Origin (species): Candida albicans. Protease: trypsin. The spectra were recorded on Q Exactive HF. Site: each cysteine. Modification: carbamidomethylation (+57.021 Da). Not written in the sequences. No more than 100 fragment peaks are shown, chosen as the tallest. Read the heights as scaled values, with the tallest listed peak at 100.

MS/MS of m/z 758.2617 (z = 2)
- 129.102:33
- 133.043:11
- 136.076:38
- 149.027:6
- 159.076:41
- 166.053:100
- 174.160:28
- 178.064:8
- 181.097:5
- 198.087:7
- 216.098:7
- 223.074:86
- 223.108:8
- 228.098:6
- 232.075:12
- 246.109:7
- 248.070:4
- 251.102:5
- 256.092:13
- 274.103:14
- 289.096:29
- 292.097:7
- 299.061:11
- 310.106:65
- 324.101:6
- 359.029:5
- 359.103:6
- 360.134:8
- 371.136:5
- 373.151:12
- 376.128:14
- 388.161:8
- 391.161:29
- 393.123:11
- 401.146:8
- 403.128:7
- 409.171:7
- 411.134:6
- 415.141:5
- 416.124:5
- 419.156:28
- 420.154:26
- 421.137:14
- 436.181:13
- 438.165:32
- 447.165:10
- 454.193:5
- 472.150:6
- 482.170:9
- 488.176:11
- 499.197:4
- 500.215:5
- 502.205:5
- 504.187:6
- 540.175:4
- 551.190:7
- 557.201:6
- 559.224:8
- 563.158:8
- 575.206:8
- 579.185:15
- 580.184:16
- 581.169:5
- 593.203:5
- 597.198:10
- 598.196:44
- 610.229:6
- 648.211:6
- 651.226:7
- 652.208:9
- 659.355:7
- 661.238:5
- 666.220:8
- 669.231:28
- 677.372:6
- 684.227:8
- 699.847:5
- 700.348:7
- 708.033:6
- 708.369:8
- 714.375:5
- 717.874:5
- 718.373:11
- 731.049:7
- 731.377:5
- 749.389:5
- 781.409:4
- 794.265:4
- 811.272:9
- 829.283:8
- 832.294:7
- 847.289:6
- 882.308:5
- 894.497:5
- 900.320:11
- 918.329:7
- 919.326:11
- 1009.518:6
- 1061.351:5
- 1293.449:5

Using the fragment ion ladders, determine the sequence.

For the precursor at m/z 758.2617 in charge state 2+, the neutral mass is 1514.509 Da.

y ions, from the C-terminus, starting at water plus a proton (19.018):
y1 166.053: +147.035 = M(+15.99)
y2 223.074: +57.021 = G
y3 310.106: +87.032 = S
y4 438.165: +128.059 = Q
y5 598.196: +160.031 = C(+57.02)
y6 669.231: +71.035 = A
y7 832.294: +163.063 = Y
y8 919.326: +87.032 = S
Last y ion to whole peptide (MH+): 596.19 = a gap, not read here

The b series goes from the N-terminus, and its starting value is a proton (1.007):
b ion 274.103: +273.096 = a gap (could be C(+57.02) + L/I, or S + W, in either order)
b ion 597.198: +323.095 = a gap (could be C(+57.02) + Y, in either order)
b ion 684.227: +87.029 = S
b ion 847.289: +163.062 = Y
b ion 918.329: +71.040 = A
b ion 1293.449: +375.120 = a gap, not read here
From: last b ion; to: whole peptide (MH+ - H2O); difference: 204.06 = a gap (could be G + M(+15.99), in either order)

So far the sequence reads <gap 273.096><gap 323.095>SYACQSGM(+15.99), with masses in place of the unread parts.

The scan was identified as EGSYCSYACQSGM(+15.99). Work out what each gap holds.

273.096 = EGS (calculated 273.096)
323.095 = YC(+57.02) (calculated 323.094)
Whole peptide: calculated 1514.511 Da, measured 1514.509.

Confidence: 99%
Assignments: 133.043 = immonium C(cam), 136.076 = immonium Y, 159.076 = a2+, 166.053 = y1+, 198.087 = int. QS-H2O, 216.098 = int. QS, 223.074 = y2+, 223.108 = int. SY-CO, 232.075 = int. AC, 246.109 = a3+, 248.070 = int. CS, 251.102 = int. SY, 256.092 = b3-H2O+, 274.103 = b3+, 289.096 = int. CQ, 292.097 = y3-H2O+, 310.106 = y3+, 324.101 = int. YC, 360.134 = int. ACQ, 376.128 = int. CQS, 393.123 = int. SYC-H2O, 411.134 = int. SYC, 419.156 = b4-H2O+, 420.154 = y4-H2O+, 421.137 = y4-NH3+, 438.165 = y4+, 447.165 = int. ACQS, 482.170 = int. CSYA, 579.185 = b5-H2O+, 580.184 = y5-H2O+, 581.169 = y5-NH3+, 597.198 = b5+, 598.196 = y5+, 651.226 = y6-H2O+, 652.208 = y6-NH3+, 666.220 = b6-H2O+, 669.231 = y6+, 684.227 = b6+, 829.283 = b7-H2O+, 832.294 = y7+, 847.289 = b7+, 900.320 = b8-H2O+, 918.329 = b8+, 919.326 = y8+, 1061.351 = y9-H2O+, 1293.449 = b11+